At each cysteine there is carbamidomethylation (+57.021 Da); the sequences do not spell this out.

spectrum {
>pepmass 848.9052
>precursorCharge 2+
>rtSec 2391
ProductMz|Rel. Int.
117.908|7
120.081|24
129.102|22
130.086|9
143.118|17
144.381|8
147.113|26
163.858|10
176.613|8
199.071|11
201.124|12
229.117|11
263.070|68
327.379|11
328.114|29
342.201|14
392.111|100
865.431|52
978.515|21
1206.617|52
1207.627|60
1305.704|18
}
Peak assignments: 147.11 y1+; 865.43 y7+; 978.52 y8+; 1206.62 y10+; 1305.70 y11+; 263.07 b2+; 392.11 b3+; 129.10 y1-H2O+; 130.09 y1-NH3+; 199.07 b2-CH4SO+; 328.11 b3-CH4SO+; 201.12 EV-CO internal; 229.12 EV internal; 342.20 DLI internal; 120.08 imm F; 1207.63 y10+ isotope
Candidate: M(+15.99)DEVDLIFEEEAIK
Confidence: 0.90
Modifications: oxidation on M1
Elemental formula: C74H117N15O28S
Monoisotopic mass: 1695.7913 Da
Mass error: +2.7 ppm
Matched intensity: 90%
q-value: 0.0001
From protein: ATP-dependent Clp protease ATP-binding subunit ClpX (clpX, O25926)
Species: Helicobacter pylori

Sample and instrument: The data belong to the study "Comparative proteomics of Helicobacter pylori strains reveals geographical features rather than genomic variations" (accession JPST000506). Sample details: organism: Helicobacter pylori. Cleavage enzyme: trypsin.